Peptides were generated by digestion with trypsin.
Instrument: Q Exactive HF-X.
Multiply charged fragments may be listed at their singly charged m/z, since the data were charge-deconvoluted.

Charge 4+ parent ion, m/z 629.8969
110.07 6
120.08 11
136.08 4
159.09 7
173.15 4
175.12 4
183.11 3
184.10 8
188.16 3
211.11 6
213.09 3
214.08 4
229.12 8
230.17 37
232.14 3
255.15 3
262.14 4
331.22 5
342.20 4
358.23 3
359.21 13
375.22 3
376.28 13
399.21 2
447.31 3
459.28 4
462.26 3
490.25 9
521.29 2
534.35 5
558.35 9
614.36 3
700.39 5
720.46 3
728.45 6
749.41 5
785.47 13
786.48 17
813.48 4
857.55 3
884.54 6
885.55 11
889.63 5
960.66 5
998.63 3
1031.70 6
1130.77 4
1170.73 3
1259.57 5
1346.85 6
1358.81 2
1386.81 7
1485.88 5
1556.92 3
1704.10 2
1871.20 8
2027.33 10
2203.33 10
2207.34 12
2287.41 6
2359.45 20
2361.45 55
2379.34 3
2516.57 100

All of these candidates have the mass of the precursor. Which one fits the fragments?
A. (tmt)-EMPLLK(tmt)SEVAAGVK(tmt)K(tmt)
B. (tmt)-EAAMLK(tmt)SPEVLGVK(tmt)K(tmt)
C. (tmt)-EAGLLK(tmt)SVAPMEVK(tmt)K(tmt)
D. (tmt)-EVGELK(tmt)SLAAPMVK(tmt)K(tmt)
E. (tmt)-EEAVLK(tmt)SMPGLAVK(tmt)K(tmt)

A, (tmt)-EMPLLK(tmt)SEVAAGVK(tmt)K(tmt). Totals of matched b and y ions: 16 for A, 3 for B, 2 for C, 2 for D and 2 for E.

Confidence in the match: 99%
Ion assignments: 230.17 -> tag ion | 331.22 -> a1 | 359.21 -> b1 | 376.28 -> y1 | 462.26 -> a2 | 490.25 -> b2 | 700.39 -> b4 | 813.48 -> b5 | 889.63 -> y4 | 960.66 -> y5 | 1031.70 -> y6 | 1130.77 -> y7 | 1170.73 -> b6 | 1346.85 -> y9 | 1358.81 -> a8 | 1386.81 -> b8 | 1485.88 -> b9 | 1556.92 -> b10 | 1704.10 -> y10 | 2027.33 -> y13 | 2516.57 -> precursor